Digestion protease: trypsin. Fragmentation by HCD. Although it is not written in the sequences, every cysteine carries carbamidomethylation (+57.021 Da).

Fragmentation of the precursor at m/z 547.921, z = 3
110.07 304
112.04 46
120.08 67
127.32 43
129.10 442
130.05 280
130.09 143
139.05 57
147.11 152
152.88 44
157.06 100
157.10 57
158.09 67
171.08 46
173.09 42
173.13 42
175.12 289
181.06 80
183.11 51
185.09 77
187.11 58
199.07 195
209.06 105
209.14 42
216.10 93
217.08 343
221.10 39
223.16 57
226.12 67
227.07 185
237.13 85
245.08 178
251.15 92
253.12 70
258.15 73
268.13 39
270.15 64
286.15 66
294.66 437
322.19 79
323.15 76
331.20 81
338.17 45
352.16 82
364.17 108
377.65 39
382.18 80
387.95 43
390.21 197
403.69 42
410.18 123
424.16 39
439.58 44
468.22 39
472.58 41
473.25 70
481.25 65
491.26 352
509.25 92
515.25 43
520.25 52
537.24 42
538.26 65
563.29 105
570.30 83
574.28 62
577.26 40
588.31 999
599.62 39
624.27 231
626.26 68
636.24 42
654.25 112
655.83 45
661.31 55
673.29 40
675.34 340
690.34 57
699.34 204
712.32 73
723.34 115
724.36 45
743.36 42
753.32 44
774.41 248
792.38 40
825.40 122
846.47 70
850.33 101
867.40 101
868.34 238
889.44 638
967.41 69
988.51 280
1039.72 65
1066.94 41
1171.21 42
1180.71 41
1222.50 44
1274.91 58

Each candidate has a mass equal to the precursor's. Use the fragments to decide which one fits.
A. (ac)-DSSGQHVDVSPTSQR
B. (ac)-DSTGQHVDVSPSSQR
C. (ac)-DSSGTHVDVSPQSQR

A fits best. Ion types: b and y; matched: 18 for A, 5 for B and 5 for C.

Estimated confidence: 99%
Matched peaks:
ion	m/z
Imm-H	110.07
a1	130.05
int(SP-CO)	157.10
y1-NH3	158.09
y1	175.12
int(SP)	185.09
int(VS)	187.11
int(HV-CO)	209.14
int(SQ)	216.10
a2	217.08
b2-H2O	227.07
int(HV)	237.13
b2	245.08
y2-NH3	286.15
y5²⁺	294.66
int(GQH)	323.15
y6²⁺	338.17
int(HVD)	352.16
y3	390.21
int(SGQH)	410.18
y4-H2O	473.25
y4	491.26
y10²⁺	563.29
y5-H2O	570.30
y5	588.31
a6	626.26
b6-H2O	636.24
b6	654.25
y12²⁺	655.83
y6	675.34
y13-H2O²⁺	690.34
y13²⁺	699.34
b7	753.32
y7	774.41
b8-H2O	850.33
b8	868.34
y8	889.44
b9	967.41
y9	988.51